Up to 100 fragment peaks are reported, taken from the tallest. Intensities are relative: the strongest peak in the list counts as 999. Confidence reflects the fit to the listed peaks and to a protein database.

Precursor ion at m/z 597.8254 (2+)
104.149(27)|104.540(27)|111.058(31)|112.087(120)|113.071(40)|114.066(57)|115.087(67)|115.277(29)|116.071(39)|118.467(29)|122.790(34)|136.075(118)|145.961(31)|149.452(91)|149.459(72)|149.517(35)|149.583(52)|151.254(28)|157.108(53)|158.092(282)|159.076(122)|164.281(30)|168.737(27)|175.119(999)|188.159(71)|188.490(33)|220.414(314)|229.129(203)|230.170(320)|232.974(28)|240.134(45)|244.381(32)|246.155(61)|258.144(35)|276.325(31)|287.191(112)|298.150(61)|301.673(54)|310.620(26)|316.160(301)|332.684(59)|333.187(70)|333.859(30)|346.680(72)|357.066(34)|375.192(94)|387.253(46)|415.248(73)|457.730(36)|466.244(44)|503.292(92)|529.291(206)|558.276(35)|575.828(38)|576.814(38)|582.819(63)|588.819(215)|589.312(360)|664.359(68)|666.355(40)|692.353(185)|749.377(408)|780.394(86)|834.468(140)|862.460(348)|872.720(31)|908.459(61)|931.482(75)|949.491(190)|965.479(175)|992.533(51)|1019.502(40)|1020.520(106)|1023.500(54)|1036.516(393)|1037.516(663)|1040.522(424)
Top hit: [+229.1629]-GQNYGISAR 99%
Elemental formula: C48[13C]4H84N15[15N]O16
Calculated mass: 1193.6356 Da
Error: +0.6 ppm
Explained intensity: 60%
Backbone bonds with an ion: 8 of 8
Protein: Glucan biosynthesis protein D (DQK91_08530, A0A6P1ZII5)
Observed mass: 1193.636 Da
Stretches of unproven order: none
Matched peaks: 112.087 [R-17 immonium], 136.075 [Y immonium], 157.108 [y1-18], 158.092 [y1-17], 159.076 [internal SA], 175.119 [y1], 229.129 [y2-17], 230.170 [tag ion], 240.134 [internal GIS-18], 246.155 [y2], 258.144 [internal GIS], 287.191 [b1], 316.160 [y3-17], 333.187 [y3], 387.253 [a2], 415.248 [b2], 503.292 [y5], 529.291 [b3], 588.819 [precursor-18^2], 589.312 [precursor-17^2], 664.359 [a4], 666.355 [y6], 692.353 [b4], 749.377 [b5], 780.394 [y7], 834.468 [a6], 862.460 [b6], 908.459 [y8], 931.482 [b7-18], 949.491 [b7], 992.533 [a8], 1020.520 [b8]

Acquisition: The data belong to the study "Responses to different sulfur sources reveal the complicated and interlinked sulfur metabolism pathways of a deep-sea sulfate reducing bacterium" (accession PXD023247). Sample organism: Oceanidesulfovibrio marinus. The sample: run type: fraction series; strain: CS1; material: cells. Proteins were proteolysed with trypsin. Spectra were recorded on Q Exactive Plus using HCD fragmentation.